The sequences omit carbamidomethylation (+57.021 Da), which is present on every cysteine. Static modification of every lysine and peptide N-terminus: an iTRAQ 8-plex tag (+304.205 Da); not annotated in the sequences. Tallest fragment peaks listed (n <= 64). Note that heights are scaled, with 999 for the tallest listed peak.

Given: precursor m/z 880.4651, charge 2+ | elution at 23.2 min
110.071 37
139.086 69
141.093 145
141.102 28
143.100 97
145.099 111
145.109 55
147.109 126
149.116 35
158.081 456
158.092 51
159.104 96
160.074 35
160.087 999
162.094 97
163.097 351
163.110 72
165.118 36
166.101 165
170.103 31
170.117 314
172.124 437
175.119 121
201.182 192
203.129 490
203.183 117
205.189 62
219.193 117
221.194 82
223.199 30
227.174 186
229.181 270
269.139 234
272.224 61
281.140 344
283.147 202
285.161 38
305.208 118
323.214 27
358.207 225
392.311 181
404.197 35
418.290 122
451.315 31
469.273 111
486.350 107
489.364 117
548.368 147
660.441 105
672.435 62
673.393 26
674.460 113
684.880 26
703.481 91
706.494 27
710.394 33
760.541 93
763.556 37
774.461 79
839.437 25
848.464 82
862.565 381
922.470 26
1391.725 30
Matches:
#1 LYEEM[+15.9949]PEPK | 0.90
Molecular formula: C65[13C]14H126N16[15N]2O24S | Mass error: -9.5 ppm | From protein: NAD(P)H-quinone oxidoreductase subunit K (ndhK, B0JSV5) | Precursor neutral mass: 1758.916 Da | Order taken from the database: Y2-E3, P6-E7
Peak annotations: 548.368 = y_2, 418.290 = b_1, 305.208 = whole tag, 848.464 = p-CH4SO++, 774.461 = y_4, 710.394 = b_3, 451.315 = y_1, 922.470 = b_5-CH4SO, 839.437 = b_4

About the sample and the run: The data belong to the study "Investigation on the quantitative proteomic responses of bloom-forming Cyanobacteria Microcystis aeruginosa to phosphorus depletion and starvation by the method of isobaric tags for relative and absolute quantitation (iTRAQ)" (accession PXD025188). organism=Microcystis aeruginosa. Conditions of this sample: strain: FACHB-905; material: cells; medium: BG-11 with varied phosphorus; time: 7 days; mixed conditions: phosphorus 5.4 mg/L (2 replicates), 0.054 mg/L (3 replicates), 0 mg/L (3 replicates); fraction: SCX fraction 10. The proteins had been digested by trypsin. Measured on Q Exactive HF (HCD).